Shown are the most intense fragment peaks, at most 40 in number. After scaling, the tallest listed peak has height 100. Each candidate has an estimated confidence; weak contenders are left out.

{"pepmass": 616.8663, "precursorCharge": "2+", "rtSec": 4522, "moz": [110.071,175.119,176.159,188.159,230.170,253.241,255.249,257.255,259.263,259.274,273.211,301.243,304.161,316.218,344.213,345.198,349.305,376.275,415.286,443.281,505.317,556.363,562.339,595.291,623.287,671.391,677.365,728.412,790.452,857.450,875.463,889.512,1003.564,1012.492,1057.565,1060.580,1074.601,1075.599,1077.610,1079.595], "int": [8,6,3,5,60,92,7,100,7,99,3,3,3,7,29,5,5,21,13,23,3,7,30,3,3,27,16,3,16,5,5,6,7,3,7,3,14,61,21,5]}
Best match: [TMT6plex]-NVIDGEK[TMT6plex]
Confidence in the match: firm
Close rivals: none
PTMs: a TMT 6/10/11-plex tag on the N-terminus and a TMT 6/10/11-plex tag on K7; Error: +0.2 ppm; Explained intensity: 36%; Cleavages seen: 6 of 6; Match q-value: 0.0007; Protein: Peptidase M24 domain-containing protein (MGAL_10B088931, A0A8B6DFV3); Organism: Mytilus galloprovincialis
Identified fragments: 230.170: cleaved tag | 316.218: a1 | 344.213: b1 | 376.275: y1 | 415.286: a2 | 443.281: b2 | 505.317: y2 | 556.363: b3 | 562.339: y3 | 671.391: b4 | 677.365: y4 | 728.412: b5 | 790.452: y5 | 857.450: b6 | 889.512: y6

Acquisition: Derived from Mytilus galloprovincialis. Peptides were generated by digestion with trypsin. Data were collected on LTQ Orbitrap Elite.